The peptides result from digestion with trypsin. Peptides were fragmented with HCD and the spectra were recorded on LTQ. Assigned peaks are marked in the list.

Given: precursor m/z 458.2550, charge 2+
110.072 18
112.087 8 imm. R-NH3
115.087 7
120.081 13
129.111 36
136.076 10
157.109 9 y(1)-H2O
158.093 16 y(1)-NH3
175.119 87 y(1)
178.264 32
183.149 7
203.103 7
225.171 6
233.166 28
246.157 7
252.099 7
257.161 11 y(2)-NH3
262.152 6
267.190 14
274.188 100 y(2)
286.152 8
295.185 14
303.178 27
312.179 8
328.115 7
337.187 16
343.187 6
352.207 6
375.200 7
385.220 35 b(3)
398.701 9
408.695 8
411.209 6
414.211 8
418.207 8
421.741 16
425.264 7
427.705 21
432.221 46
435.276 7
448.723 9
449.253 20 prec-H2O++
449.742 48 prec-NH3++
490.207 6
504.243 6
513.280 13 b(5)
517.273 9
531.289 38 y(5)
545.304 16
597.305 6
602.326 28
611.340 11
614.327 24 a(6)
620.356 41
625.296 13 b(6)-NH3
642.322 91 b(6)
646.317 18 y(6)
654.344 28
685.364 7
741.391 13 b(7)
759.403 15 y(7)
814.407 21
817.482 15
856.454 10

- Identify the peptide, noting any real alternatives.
  RIDGAEVR (0.99)

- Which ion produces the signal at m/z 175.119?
  You are looking at y(1) at m/z 175.119, which corresponds to the last residue (R), charge 1+.

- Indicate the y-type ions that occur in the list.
  y1, y2, y5, y6 and y7.

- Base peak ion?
  The peak at m/z 274.188 comes from y(2), that is, the last 2 residues (VR), charge 1+.